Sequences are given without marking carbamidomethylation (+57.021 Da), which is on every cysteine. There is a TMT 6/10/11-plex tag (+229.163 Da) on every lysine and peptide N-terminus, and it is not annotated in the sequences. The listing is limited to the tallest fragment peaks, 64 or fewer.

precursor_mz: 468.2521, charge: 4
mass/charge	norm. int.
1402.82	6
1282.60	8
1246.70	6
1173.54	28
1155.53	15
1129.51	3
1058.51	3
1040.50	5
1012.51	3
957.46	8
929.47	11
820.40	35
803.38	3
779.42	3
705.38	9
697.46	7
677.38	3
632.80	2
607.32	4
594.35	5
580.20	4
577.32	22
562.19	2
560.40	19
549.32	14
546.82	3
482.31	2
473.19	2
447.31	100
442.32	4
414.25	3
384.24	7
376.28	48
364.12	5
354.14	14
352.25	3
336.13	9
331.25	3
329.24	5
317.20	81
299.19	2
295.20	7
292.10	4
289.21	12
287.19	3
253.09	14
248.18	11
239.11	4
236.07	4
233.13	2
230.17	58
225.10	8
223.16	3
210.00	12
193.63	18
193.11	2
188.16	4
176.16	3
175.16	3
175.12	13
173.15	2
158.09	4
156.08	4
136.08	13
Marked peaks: 376.28 y1 +K | 447.31 y2 +A | 560.40 y3 +L | 697.46 y4 +H | 317.20 b1 +S | 414.25 b2 +P | 577.32 b3 +Y | 705.38 b4 +Q | 820.40 b5 +D | 957.46 b6 +H | 1058.51 b7 +T | 1173.54 b8 +D | 803.38 b5-NH3 | 1040.50 b7-H2O | 1155.53 b8-H2O | 289.21 a1 | 549.32 a3 | 677.38 a4 | 929.47 a6 | 225.10 internal-DH-CO | 239.11 internal-HT | 253.09 internal-DH | 336.13 internal-DHT-H2O | 354.14 internal-DHT | 136.08 imm(Y) | 230.17 intact tag
Proposed sequence: SPYQDHTDHLAK
How sure: 99%
Mods: only the fixed ones
Monoisotopic mass: 1868.9787 Da
Precursor error: +0.3 ppm
Matched intensity: 75%
Backbone bonds with an ion: 11 of 11
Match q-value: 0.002
Precursor neutral mass: 1868.979 Da

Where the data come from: The sample: organism: Eulimnogammarus cyaneus; material: whole body; mixed conditions: heat shock (24.6 °C, 24 h), control 6 °C before and after exposition, pooled reference. Protease used: trypsin. Spectrometer: Q Exactive. Fragment m/z values are singly charged equivalents where a charge could be assigned, and as recorded otherwise.